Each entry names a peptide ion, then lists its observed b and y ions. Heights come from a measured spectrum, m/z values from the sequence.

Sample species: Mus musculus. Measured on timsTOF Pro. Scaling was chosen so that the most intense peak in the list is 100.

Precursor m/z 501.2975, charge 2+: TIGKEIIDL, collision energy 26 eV
BEGIN PEAKS
peak(400.255, 70) <b4>
peak(473.297, 66) <y4>
peak(529.298, 47) <b5>
peak(602.340, 64) <y5>
peak(642.382, 51) <b6>
peak(730.435, 65) <y6>
peak(755.466, 29) <b7>
peak(787.456, 67) <y7>
peak(870.493, 100) <b8>
END PEAKS

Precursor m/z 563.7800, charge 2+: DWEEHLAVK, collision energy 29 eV
BEGIN PEAKS
peak(317.218, 61) <y3>
peak(430.302, 24) <y4>
peak(431.156, 78) <b3>
peak(567.361, 38) <y5>
peak(696.404, 39) <y6>
peak(697.258, 42) <b5>
peak(810.342, 100) <b6>
peak(825.446, 73) <y7>
peak(881.379, 29) <b7>
peak(980.447, 39) <b8>
END PEAKS

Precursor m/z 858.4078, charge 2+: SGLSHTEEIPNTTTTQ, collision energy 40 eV
BEGIN PEAKS
peak(345.177, 11) <b4>
peak(349.172, 28) <y3>
peak(450.219, 31) <y4>
peak(482.236, 40) <b5>
peak(551.267, 21) <y5>
peak(583.283, 20) <b6>
peak(665.310, 18) <y6>
peak(712.326, 27) <b7>
peak(762.363, 100) <y7>
peak(841.369, 48) <b8>
peak(875.447, 19) <y8>
peak(954.453, 74) <b9>
peak(1004.490, 10) <y9>
peak(1051.505, 13) <b10>
END PEAKS

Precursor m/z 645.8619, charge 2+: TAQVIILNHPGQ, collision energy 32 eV
BEGIN PEAKS
peak(301.151, 86) <y3>
peak(400.219, 65) <b4>
peak(438.210, 17) <y4>
peak(513.303, 32) <b5>
peak(552.253, 78) <y5>
peak(626.387, 23) <b6>
peak(665.337, 57) <y6>
peak(778.421, 100) <y7>
peak(853.514, 39) <b8>
peak(891.505, 75) <y8>
peak(990.573, 17) <y9>
END PEAKS

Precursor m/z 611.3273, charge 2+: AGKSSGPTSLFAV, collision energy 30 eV
BEGIN PEAKS
peak(336.192, 47) <y3>
peak(431.225, 86) <b5>
peak(488.246, 97) <b6>
peak(536.308, 58) <y5>
peak(585.299, 77) <b7>
peak(637.356, 51) <y6>
peak(686.347, 56) <b8>
peak(734.408, 77) <y7>
peak(773.379, 59) <b9>
peak(878.462, 65) <y9>
peak(886.463, 100) <b10>
peak(1033.531, 97) <b11>
peak(1104.568, 14) <b12>
END PEAKS

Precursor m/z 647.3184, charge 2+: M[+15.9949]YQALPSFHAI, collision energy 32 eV
BEGIN PEAKS
peak(311.106, 91) <b2>
peak(340.198, 93) <y3>
peak(439.165, 59) <b3>
peak(487.266, 47) <y4>
peak(510.202, 67) <b4>
peak(574.298, 14) <y5>
peak(623.286, 61) <b5>
peak(671.351, 100) <y6>
peak(720.339, 24) <b6>
peak(784.435, 51) <y7>
peak(855.472, 35) <y8>
peak(983.531, 20) <y9>
END PEAKS

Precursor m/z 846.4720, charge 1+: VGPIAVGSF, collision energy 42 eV
BEGIN PEAKS
peak(310.140, 95) <y3>
peak(367.234, 90) <b4>
peak(409.208, 21) <y4>
peak(438.271, 78) <b5>
peak(480.245, 49) <y5>
peak(537.340, 100) <b6>
peak(594.361, 43) <b7>
peak(681.393, 62) <b8>
peak(690.382, 75) <y7>
peak(747.404, 81) <y8>
END PEAKS

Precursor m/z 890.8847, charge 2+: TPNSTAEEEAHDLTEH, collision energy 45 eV
BEGIN PEAKS
peak(386.167, 56) <y3>
peak(400.183, 69) <b4>
peak(499.251, 88) <y4>
peak(572.267, 63) <b6>
peak(614.278, 100) <y5>
peak(701.310, 60) <b7>
peak(822.374, 27) <y7>
peak(830.353, 96) <b8>
peak(951.417, 87) <y8>
peak(1030.432, 64) <b10>
peak(1080.459, 60) <y9>
END PEAKS

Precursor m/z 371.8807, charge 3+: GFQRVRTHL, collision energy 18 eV
BEGIN PEAKS
peak(313.193, 32) <y5^2+>
peak(391.243, 40) <y6^2+>
peak(423.241, 25) <b7^2+>
peak(455.272, 100) <y7^2+>
peak(489.257, 20) <b4>
peak(491.770, 67) <b8^2+>
peak(526.310, 19) <y4>
peak(528.807, 43) <y8^2+>
peak(845.474, 13) <b7>
END PEAKS

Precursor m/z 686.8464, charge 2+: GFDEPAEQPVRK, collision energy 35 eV
BEGIN PEAKS
peak(303.214, 27) <y2>
peak(320.124, 54) <b3>
peak(402.282, 28) <y3>
peak(449.167, 39) <b4>
peak(499.335, 76) <y4>
peak(546.219, 38) <b5>
peak(617.257, 44) <b6>
peak(627.394, 46) <y5>
peak(746.299, 33) <b7>
peak(756.436, 29) <y6>
peak(827.473, 27) <y7>
peak(874.358, 33) <b8>
peak(924.526, 100) <y8>
peak(1053.569, 10) <y9>
peak(1070.479, 37) <b10>
END PEAKS

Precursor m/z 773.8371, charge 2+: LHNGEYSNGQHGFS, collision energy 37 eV
BEGIN PEAKS
peak(310.140, 39) <y3>
peak(365.193, 68) <b3>
peak(422.215, 38) <b4>
peak(447.199, 100) <y4>
peak(551.257, 73) <b5>
peak(575.257, 27) <y5>
peak(632.279, 43) <y6>
peak(714.321, 34) <b6>
peak(746.322, 57) <y7>
peak(801.353, 23) <b7>
peak(833.354, 68) <y8>
peak(915.396, 43) <b8>
peak(972.417, 26) <b9>
peak(996.417, 69) <y9>
peak(1100.476, 39) <b10>
END PEAKS

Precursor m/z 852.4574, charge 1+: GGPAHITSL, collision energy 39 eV
BEGIN PEAKS
peak(533.283, 71) <b6>
peak(570.325, 96) <y5>
peak(634.331, 100) <b7>
peak(721.363, 14) <b8>
peak(795.436, 30) <y8>
END PEAKS

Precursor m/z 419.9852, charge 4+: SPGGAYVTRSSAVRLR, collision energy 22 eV
BEGIN PEAKS
peak(299.135, 61) <b4>
peak(351.224, 60) <y6^2+>
peak(370.172, 24) <b5>
peak(523.315, 55) <y9^2+>
peak(533.235, 43) <b6>
peak(572.849, 86) <y10^2+>
peak(654.381, 100) <y11^2+>
peak(689.899, 47) <y12^2+>
peak(701.442, 55) <y6>
peak(718.410, 57) <y13^2+>
peak(746.921, 66) <y14^2+>
peak(788.474, 21) <y7>
END PEAKS

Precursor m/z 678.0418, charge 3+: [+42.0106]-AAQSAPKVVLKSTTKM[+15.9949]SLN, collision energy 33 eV
BEGIN PEAKS
peak(313.151, 92) <b3>
peak(400.183, 53) <b4>
peak(569.810, 74) <y10^2+>
peak(611.861, 77) <b12^2+>
peak(619.345, 100) <y11^2+>
peak(795.436, 80) <b8>
peak(810.403, 52) <y7>
peak(850.474, 69) <b16^2+>
peak(860.487, 98) <y16^2+>
peak(894.504, 26) <b9>
peak(897.435, 24) <y8>
peak(950.532, 55) <b18^2+>
peak(1007.588, 66) <b10>
peak(1025.530, 52) <y9>
END PEAKS